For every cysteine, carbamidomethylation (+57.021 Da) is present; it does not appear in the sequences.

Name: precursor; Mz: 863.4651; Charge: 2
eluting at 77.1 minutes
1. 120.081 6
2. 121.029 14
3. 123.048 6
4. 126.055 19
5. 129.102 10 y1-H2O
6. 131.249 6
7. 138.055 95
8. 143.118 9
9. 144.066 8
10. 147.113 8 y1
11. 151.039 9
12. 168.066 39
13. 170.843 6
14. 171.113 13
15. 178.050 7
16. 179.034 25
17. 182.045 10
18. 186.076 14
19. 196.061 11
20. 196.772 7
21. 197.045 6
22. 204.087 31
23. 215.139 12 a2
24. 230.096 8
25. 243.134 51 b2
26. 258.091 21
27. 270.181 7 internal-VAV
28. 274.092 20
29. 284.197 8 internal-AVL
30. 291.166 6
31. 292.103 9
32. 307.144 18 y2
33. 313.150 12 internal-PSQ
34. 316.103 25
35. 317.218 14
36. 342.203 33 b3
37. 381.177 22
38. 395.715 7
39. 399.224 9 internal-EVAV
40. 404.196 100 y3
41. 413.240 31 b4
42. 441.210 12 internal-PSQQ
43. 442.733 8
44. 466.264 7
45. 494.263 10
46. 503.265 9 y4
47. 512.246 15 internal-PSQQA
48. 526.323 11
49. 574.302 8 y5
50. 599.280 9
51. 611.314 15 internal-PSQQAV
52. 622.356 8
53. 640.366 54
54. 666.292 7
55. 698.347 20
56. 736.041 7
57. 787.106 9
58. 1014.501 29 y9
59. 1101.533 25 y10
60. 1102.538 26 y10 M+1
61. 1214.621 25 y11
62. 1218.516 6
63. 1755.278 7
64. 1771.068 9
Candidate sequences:
#1 LEVAVLSPSQQAVPCK: 0.99
Elemental formula: C75H128N20O24S; Bond coverage: 11 of 15; Neutral mass: 1724.916 Da; Order not fixed by the main ion series: L1-E2, P8-Q11

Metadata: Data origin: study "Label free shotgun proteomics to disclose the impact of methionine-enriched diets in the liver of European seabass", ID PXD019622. The sample derives from Dicentrarchus labrax. Conditions of this sample: material: liver; time: 85 days of feeding. Protease: trypsin. Analysis was carried out on Q Exactive.